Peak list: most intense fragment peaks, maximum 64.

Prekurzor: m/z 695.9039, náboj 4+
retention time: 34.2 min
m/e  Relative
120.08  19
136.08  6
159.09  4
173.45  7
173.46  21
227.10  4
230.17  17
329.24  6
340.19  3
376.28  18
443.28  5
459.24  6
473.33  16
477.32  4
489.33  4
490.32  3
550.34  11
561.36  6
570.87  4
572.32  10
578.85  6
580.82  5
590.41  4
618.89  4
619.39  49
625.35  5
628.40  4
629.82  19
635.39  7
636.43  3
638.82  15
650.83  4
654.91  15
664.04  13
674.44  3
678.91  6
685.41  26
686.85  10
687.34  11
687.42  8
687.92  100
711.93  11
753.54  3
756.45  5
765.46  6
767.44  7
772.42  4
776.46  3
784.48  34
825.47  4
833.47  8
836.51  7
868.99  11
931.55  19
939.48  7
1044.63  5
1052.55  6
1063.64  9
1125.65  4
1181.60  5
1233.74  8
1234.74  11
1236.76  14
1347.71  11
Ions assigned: y1+ (376.28); y2+ (473.33); y4++ (489.33); y5++ (570.87); y6++ (619.39); y7++ (654.91); y8++ (711.93); y10++ (833.47); y11++ (868.99); b2+ (459.24); b3+ (572.32); b4+ (685.41); b5+ (784.48); b6+ (931.55); b7+ (1044.63); imm F (120.08); imm Y (136.08); cleaved tag (230.17)
Possible identities: {"[+229.1629]-NDLIVFLADQNAPYFK[+229.1629]PK[+229.1629]": 0.99}
Chemical formula: C123[13C]12H209N26[15N]3O33 | Monoisotopic mass: 2779.5881 Da | Precursor error: -0.6 ppm | Bond coverage: 14 of 17 | Protein: T-cell immunomodulatory protein (ITFG1, Q8TB96) | Protein positions: 71-88
Likely co-fragmented peptide: [+229.1629]-VNLAELFK[+229.1629] [z=2] - b2+ (443.28); y3+ (636.43); b5+ (756.45); y5+ (836.51); y7+ (1063.64)

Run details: Species: Homo sapiens. Experimental condition: material: sperm from semen; clinical group: normal. Digestion of the proteins employed trypsin. Acquisition details: instrument Orbitrap Fusion, fragmentation HCD.